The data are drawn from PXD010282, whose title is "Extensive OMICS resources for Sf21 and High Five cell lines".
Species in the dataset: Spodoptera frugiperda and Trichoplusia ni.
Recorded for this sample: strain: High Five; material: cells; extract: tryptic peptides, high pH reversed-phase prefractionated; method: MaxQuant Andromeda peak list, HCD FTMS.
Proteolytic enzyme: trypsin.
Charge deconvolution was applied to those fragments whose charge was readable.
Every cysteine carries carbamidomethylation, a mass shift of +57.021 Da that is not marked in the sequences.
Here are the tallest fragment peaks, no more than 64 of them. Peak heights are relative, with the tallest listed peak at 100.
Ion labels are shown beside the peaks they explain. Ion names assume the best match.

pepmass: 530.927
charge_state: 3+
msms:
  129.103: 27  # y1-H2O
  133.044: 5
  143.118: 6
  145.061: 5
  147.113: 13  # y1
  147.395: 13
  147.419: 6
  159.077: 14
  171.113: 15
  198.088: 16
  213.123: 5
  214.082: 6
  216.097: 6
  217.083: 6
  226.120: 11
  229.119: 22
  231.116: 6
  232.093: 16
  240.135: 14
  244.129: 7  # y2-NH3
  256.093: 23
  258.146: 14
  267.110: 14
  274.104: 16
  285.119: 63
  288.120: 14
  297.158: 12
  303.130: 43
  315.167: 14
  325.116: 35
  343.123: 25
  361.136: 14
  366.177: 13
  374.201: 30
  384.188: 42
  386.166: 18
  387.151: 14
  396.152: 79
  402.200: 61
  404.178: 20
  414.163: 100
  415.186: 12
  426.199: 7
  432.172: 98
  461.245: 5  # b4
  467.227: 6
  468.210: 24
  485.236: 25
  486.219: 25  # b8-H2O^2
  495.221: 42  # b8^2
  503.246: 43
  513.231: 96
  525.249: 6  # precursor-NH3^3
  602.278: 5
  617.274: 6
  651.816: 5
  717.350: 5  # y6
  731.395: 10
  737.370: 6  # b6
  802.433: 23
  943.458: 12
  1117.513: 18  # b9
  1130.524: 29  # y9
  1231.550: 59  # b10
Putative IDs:
* [Gln->pyro-Glu]-QVLHFEHDQNVNK 90%
PTMs: cyclisation to pyroglutamate on the N-terminus
Elemental formula: C70H103N21O22
Calculated mass: 1589.7587 Da
Share of listed intensity explained: 17%
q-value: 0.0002
Neutral mass: 1589.759 Da
Order taken from the database: Q1-H4, F5-E6, V11-N12